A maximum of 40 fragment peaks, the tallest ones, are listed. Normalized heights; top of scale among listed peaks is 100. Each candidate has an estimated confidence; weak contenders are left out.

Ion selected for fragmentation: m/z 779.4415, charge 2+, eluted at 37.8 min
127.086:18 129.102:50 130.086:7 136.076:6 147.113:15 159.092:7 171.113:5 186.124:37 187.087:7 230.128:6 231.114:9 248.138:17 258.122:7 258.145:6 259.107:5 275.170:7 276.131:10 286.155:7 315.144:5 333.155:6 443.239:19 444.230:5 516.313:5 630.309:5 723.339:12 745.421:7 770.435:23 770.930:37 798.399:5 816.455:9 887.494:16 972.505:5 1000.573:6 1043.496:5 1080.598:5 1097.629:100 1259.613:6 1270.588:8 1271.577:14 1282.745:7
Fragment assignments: y1 = 147.113, y2 = 275.170, y4 = 516.313, y6 = 745.421, y7 = 816.455, y8 = 887.494, y9 = 1000.573, y10 = 1097.629, y12 = 1282.745, b2 = 276.131, b3 = 333.155, y1-H2O = 129.102, y1-NH3 = 130.086, y2-NH3 = 258.145, y10-NH3 = 1080.598, b2-H2O = 258.122, b2-NH3 = 259.107, b3-H2O = 315.144, b4-H2O = 443.239, a2 = 248.138, precursor-H2O^2 = 770.435, precursor-NH3^2 = 770.930, internal GK = 186.124
Top candidate: QFGKPIAATQLQQK - 99%
Modified residues: none
Elemental formula: C70H116N20O20
Matched intensity: 76%
Bonds covered: 10 of 13

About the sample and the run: The material is from Maribacter sp. MAR_2009_72. The sample: strain: MAR_2009_72 (DSM 29384); material: cells; medium: HaHa_100V with 0.3 g/L casamino acids; treatment: galactose; dose: 2 g/L; time: harvest at OD600 0.25. Peptides were generated by digestion with trypsin. Run on Q Exactive HF, fragmented with HCD.